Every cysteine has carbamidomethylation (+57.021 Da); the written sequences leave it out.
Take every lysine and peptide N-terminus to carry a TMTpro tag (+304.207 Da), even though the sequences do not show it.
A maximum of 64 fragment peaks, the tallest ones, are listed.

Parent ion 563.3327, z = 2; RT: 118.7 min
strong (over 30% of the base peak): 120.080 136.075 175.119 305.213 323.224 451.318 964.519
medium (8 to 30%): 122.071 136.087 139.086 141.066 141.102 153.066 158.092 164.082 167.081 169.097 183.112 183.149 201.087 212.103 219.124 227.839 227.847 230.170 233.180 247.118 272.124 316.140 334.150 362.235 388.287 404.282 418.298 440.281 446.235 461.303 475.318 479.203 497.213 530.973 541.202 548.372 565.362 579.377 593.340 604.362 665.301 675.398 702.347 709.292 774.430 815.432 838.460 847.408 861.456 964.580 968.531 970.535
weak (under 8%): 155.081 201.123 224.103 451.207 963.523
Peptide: VEAAYLR
Match probability: 0.98
Lower-ranked matches: none in contention
Theoretical neutral mass: 1124.6514 Da
Share of listed intensity explained: 23%
Bonds covered: 6 of 6
Taxon: Homo sapiens
Neutral mass: 1124.651 Da
Peak labels:
136.075	Imm-Y
158.092	y1-NH3
175.119	y1
305.213	cleaved tag
404.282	b1
593.340	y5
604.362	b3
675.398	b4
838.460	b5

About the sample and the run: The sample was obtained from Homo sapiens. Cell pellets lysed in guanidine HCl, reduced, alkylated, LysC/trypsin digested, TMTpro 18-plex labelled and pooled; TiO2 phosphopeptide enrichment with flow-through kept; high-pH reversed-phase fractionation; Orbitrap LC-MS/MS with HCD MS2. The sample: method: TMTpro 18-plex, Orbitrap HCD MS2. Digestion was done with trypsin. Note that fragmentation was by HCD.